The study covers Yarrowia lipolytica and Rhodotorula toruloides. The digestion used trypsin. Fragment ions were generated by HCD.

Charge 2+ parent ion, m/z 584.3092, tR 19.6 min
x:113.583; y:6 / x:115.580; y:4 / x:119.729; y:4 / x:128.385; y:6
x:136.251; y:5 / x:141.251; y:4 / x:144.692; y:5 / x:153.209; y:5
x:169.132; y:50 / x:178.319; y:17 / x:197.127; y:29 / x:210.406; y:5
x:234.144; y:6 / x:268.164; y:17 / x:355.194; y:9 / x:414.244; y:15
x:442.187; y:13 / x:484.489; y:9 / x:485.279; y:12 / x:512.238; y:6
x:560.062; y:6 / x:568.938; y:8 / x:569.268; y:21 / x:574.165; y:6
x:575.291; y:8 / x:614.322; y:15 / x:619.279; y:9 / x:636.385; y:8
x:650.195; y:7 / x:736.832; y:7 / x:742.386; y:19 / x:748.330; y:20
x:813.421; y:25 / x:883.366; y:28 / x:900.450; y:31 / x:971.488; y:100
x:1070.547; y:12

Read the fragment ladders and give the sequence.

At charge 2+, a precursor m/z of 584.3092 gives a neutral mass of 1166.604 Da.

In the y series, reading runs from the C-terminus and begins at water plus a proton (19.018):
y? 414.244: +395.226 = a gap, left open
y? 485.279: +71.035 = A
y? 614.322: +129.043 = E
y? 742.386: +128.064 = Q
y? 813.421: +71.035 = A
y? 900.450: +87.029 = S
y? 971.488: +71.038 = A
y? 1070.547: +99.059 = V
Going from the last y ion to the whole peptide (MH+): 97.06 = P

For the b series, read from the N-terminus and start from a proton (1.007):
b2 197.127: +196.120 = a gap that may be P + V (this step gives no order)
b3 268.164: +71.037 = A
b4 355.194: +87.030 = S

What the steps support is PVASAQEA[395.226 Da]; they leave the rest open.

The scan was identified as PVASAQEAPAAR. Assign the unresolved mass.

395.226 = PAAR (calculated 395.228)
Calculated mass 1166.604 Da; observed 1166.604 Da.

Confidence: secure
Ion assignments: y4 at 414.244, y5 at 485.279, y6 at 614.322, y7 at 742.386, y8 at 813.421, y9 at 900.450, y10 at 971.488, y11 at 1070.547, b2 at 197.127, b3 at 268.164, b4 at 355.194, a2 at 169.132